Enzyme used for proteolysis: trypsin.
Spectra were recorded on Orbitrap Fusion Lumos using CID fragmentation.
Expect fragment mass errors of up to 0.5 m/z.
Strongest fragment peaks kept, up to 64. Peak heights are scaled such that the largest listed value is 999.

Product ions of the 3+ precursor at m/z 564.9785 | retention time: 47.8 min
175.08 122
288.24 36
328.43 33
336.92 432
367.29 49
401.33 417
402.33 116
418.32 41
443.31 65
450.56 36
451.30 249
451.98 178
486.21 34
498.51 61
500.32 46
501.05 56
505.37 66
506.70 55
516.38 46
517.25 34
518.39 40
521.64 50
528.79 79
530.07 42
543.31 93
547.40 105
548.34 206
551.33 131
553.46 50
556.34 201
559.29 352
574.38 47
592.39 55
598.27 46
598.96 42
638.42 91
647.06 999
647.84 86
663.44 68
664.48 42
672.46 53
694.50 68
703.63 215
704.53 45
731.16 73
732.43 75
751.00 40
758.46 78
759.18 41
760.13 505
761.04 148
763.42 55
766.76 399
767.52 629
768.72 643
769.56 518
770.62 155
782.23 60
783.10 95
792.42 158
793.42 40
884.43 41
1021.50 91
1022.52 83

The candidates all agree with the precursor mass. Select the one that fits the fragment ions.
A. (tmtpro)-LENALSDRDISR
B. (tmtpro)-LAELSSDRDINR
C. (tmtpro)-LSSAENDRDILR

Answer C: (tmtpro)-LSSAENDRDILR. A count of matched b and y ions gives 8 for A, 8 for B and 18 for C.

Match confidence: high, 99%
Assigned peaks:
175.08  y1
288.24  y2
336.92  y5²⁺
401.33  y3
402.33  y3+i
418.32  b1
451.30  y7²⁺
505.37  b2
516.38  y4
551.33  y9²⁺
559.29  precursor-H2O³⁺
574.38  b3-H2O
592.39  b3
647.06  b9²⁺
663.44  b4
672.46  y5
703.63  b10²⁺
760.13  b11²⁺
792.42  b5
793.42  b5+i
1021.50  b7